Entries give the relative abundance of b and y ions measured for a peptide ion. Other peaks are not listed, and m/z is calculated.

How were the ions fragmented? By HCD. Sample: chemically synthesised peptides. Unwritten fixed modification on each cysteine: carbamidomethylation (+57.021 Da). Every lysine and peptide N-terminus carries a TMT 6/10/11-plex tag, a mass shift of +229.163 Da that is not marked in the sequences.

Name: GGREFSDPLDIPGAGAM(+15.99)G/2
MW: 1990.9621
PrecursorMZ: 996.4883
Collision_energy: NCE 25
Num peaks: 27
223.075 5 y(2)
294.112 2 y(3)
351.133 3 y(4)
422.170 2 y(5)
479.192 1 y(6)
576.245 94 y(7)
629.357 2 b(4)
652.328 26 b(10)^2+
689.329 54 y(8)
708.870 11 b(11)^2+
757.396 6 b(12)^2+
776.425 2 b(5)
785.907 3 b(13)^2+
804.356 1 y(9)
821.425 15 b(14)^2+
849.936 6 b(15)^2+
863.457 2 b(6)
885.455 17 b(16)^2+
958.972 17 b(17)^2+
978.484 100 b(7)
1014.492 56 y(11)
1188.621 4 b(9)
1303.648 69 b(10)
1416.732 47 b(11)
1641.843 3 b(14)
1698.865 1 b(15)
1769.902 1 b(16)

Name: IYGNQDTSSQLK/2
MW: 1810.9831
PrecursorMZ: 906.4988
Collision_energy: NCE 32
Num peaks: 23
343.254 100 b(1)
376.276 81 y(1)
489.360 33 y(2)
506.318 50 b(2)
563.339 17 b(3)
617.418 19 y(3)
677.382 19 b(4)
704.450 24 y(4)
735.375 7 y(11)^2+
791.482 25 y(5)
805.441 19 b(5)
892.530 70 y(6)
920.468 72 b(6)
1007.557 27 y(7)
1021.515 13 b(7)
1108.547 11 b(8)
1135.616 13 y(8)
1195.579 12 b(9)
1249.659 11 y(9)
1306.680 42 y(10)
1323.638 23 b(10)
1436.722 22 b(11)
1469.743 63 y(11)

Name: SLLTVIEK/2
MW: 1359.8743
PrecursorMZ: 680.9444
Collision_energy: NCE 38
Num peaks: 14
317.202 88 b(1)
376.276 88 y(1)
430.286 100 b(2)
505.318 74 y(2)
543.370 90 b(3)
618.402 88 y(3)
644.418 88 b(4)
717.471 38 y(4)
743.486 64 b(5)
818.518 76 y(5)
856.570 45 b(6)
931.603 40 y(6)
985.613 26 b(7)
1044.687 21 y(7)

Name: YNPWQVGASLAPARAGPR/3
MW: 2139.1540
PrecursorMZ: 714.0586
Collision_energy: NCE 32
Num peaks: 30
175.119 35 y(1)
272.172 4 y(2)
329.193 9 y(3)
362.714 13 y(7)^2+
393.234 31 b(1)
398.233 11 y(8)^2+
400.230 7 y(4)
454.775 6 y(9)^2+
498.291 9 y(10)^2+
507.276 80 b(2)
562.320 15 y(12)^2+
604.329 19 b(3)
611.854 22 y(13)^2+
675.884 13 y(14)^2+
724.421 31 y(7)
768.923 9 y(15)^2+
790.409 44 b(4)
795.458 24 y(8)
817.450 100 y(16)^2+
874.471 76 y(17)^2+
906.491 6 b(15)^2+
918.467 56 b(5)
983.528 28 b(17)^2+
995.574 9 y(10)
1017.536 11 b(6)
1074.557 7 b(7)
1123.633 22 y(12)
1145.594 6 b(8)
1222.702 13 y(13)
1232.626 9 b(9)

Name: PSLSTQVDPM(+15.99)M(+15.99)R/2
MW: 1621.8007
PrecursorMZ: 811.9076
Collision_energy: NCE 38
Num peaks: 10
175.119 17 y(1)
322.154 2 y(2)
414.255 19 b(2)
527.339 17 b(3)
566.242 27 y(4)
614.371 15 b(4)
715.419 10 b(5)
843.477 17 b(6)
942.546 10 b(7)
1057.573 100 b(8)

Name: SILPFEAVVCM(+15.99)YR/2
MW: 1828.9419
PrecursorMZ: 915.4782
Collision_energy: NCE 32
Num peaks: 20
175.119 9 y(1)
317.202 33 b(1)
338.182 4 y(2)
430.286 68 b(2)
543.370 100 b(3)
640.423 2 b(4)
645.248 2 y(4)
744.317 2 y(5)
787.492 4 b(5)
843.385 2 y(6)
914.422 5 y(7)
987.571 10 b(7)
1043.465 2 y(8)
1086.640 10 b(8)
1185.708 7 b(9)
1190.533 2 y(9)
1287.586 25 y(10)
1345.739 2 b(10)
1400.670 5 y(11)
1513.754 2 y(12)

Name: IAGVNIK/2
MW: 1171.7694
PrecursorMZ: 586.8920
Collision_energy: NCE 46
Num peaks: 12
343.254 92 b(1)
376.276 87 y(1)
414.291 61 b(2)
471.313 100 b(3)
489.360 34 y(2)
570.381 42 b(4)
603.403 38 y(3)
684.424 63 b(5)
702.471 7 y(4)
759.493 15 y(5)
797.508 7 b(6)
830.530 28 y(6)

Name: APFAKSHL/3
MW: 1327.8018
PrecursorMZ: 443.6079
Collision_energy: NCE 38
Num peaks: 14
132.102 4 y(1)
269.161 23 y(2)
301.207 71 b(1)
356.193 6 y(3)
392.748 2 y(5)^2+
398.260 7 b(2)
487.315 100 b(5)^2+
514.808 9 y(7)^2+
530.831 93 b(6)^2+
545.328 30 b(3)
599.361 4 b(7)^2+
616.366 8 b(4)
713.451 3 y(4)
784.488 3 y(5)

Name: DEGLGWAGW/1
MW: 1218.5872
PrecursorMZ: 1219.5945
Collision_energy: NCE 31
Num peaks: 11
205.097 1 y(1)
262.119 1 y(2)
333.156 1 y(3)
345.197 27 b(1)
474.240 30 b(2)
531.261 40 b(3)
644.345 58 b(4)
701.367 100 b(5)
887.446 84 b(6)
958.483 68 b(7)
1015.505 31 b(8)

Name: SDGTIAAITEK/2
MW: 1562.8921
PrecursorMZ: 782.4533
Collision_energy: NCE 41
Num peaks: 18
317.202 22 b(1)
376.276 63 y(1)
432.229 80 b(2)
489.251 29 b(3)
505.318 26 y(2)
590.298 97 b(4)
606.366 49 y(3)
703.382 68 b(5)
719.450 22 y(4)
774.419 100 b(6)
790.487 23 y(5)
845.457 76 b(7)
861.524 23 y(6)
958.541 17 b(8)
974.608 7 y(7)
1059.588 4 b(9)
1132.677 6 y(9)
1188.631 3 b(10)